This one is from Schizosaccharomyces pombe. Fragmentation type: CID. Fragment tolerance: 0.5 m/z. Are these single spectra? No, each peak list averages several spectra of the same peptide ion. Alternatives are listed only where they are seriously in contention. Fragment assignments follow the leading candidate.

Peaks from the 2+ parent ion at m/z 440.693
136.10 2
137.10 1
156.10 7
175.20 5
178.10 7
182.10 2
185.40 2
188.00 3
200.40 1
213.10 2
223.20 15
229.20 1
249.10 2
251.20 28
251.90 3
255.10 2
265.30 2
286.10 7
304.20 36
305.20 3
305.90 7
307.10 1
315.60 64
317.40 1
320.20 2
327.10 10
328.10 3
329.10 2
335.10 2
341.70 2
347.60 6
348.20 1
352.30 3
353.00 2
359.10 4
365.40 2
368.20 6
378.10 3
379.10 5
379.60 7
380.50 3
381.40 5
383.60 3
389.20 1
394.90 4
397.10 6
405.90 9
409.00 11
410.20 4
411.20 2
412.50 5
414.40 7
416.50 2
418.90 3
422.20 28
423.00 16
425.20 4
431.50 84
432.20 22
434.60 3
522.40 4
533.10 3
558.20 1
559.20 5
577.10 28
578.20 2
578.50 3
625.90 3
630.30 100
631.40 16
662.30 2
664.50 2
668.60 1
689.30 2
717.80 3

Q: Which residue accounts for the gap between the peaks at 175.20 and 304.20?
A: Subtraction gives 129.00, which matches the residue mass of glutamate (E) (129.04).

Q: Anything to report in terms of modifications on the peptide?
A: No.

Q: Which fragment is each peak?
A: 175.20 y1, 304.20 y2, 630.30 y5, 315.60 y5^2, 251.20 b2, 577.10 b5, 559.20 b5-H2O, 223.20 a2, 431.50 parent-H2O^2, 578.20 b5 13C, 631.40 y5 13C

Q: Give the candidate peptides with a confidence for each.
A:
* YSPNDER, 99%

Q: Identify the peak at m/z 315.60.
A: m/z 315.60 is labelled y5^2, which refers to the last 5 residues (PNDER), charge 2+.

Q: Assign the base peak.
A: The ion observed at m/z 630.30 is y5. It represents the last 5 residues (PNDER), charge 1+.